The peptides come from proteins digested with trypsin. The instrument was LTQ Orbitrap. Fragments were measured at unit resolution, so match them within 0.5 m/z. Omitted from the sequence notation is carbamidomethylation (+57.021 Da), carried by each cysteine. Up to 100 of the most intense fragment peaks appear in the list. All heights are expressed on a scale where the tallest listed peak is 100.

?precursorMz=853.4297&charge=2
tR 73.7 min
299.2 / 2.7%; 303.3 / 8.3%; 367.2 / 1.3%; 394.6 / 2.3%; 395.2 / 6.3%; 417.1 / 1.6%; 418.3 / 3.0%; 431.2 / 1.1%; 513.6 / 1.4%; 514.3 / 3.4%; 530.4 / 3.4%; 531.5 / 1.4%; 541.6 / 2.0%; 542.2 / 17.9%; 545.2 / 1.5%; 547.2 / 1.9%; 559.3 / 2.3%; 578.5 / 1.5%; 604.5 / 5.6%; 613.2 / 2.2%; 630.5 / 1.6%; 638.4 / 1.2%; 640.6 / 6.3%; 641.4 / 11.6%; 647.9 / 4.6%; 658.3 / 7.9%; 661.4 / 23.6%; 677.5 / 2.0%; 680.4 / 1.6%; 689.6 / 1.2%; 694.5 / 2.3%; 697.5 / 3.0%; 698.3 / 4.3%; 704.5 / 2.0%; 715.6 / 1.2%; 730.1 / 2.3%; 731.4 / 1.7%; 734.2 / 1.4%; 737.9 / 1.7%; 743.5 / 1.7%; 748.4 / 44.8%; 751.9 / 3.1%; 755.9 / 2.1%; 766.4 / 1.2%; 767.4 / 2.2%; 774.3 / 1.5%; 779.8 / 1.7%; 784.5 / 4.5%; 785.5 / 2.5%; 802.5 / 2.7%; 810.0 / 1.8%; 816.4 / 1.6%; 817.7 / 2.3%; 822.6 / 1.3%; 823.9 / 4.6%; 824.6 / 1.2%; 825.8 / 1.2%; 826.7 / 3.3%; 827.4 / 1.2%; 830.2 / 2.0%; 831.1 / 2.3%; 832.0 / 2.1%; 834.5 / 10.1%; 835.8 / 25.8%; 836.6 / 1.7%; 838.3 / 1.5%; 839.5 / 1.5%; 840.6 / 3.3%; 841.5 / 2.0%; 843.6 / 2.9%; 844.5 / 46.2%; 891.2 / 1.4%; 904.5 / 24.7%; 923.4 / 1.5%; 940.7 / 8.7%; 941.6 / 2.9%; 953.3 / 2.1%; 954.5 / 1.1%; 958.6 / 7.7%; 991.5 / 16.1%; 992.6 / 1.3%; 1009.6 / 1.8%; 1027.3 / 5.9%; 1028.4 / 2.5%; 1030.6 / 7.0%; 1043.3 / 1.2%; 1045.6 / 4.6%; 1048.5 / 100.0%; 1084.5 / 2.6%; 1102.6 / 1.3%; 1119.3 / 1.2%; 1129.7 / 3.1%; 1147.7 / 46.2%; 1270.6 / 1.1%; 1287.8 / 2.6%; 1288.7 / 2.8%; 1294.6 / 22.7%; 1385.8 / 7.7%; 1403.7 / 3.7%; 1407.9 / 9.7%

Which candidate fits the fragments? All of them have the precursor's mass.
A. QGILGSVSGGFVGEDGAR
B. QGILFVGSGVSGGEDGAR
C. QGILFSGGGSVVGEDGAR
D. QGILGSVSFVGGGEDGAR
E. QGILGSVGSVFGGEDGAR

B
Number of matched b and y ions: 12 for A, 24 for B, 18 for C, 15 for D and 14 for E.

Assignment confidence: 99%
Explained peaks: y3 at 303.3, y4 at 418.3, y7 at 661.4, y8 at 748.4, y10 at 904.5, y11 at 991.5, y12 at 1048.5, y13 at 1147.7, y14 at 1294.6, y14^2 at 647.9, y15 at 1407.9, b3 at 299.2, b5 at 559.3, b8 at 802.5, b10 at 958.6, b11 at 1045.6, b14 at 1288.7, b15 at 1403.7, y5-17 at 530.4, y12-18 at 1030.6, b4-17 at 395.2, b5-17 at 542.2, b6-18 at 640.6, b6-17 at 641.4, b7-18 at 697.5, b8-18 at 784.5, b10-18 at 940.7, b15-18 at 1385.8, precursor-18^2 at 844.5, y5-17+i at 531.5, y11+i at 992.6